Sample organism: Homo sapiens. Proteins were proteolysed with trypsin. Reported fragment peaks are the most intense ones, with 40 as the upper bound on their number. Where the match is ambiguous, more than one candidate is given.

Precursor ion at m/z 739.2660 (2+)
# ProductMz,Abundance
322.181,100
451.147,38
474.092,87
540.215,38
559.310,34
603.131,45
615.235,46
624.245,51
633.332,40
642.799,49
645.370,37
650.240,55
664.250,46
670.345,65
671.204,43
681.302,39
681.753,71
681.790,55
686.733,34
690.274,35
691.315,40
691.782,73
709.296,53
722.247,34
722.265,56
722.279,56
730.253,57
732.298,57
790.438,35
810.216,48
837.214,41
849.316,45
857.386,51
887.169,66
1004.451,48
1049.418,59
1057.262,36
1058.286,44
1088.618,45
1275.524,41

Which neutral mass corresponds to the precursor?
1476.517 Da, calculated as (m/z − 1.00728) × 2.

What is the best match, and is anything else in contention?
DDY(ph)EDDSHVFR (confidence 99%)

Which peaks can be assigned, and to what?
- 474.092: b3
- 603.131: b4
- 615.235: y9-H2O 2+
- 624.245: y9 2+
- 681.753: y10 2+
- 690.274: prec-H3PO4 2+
- 730.253: prec-H2O 2+
- 857.386: y7-H2O
- 1004.451: y8
- 1057.262: b8

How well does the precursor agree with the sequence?
Error in ppm: -1.4 (calculated m/z 739.2670).

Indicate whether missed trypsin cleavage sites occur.
The peptide contains none.

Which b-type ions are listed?
b3, b4 and b8.

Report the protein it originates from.
Intracellular hyaluronan-binding protein 4 (HABP4, Q5JVS0), residues 337 to 347.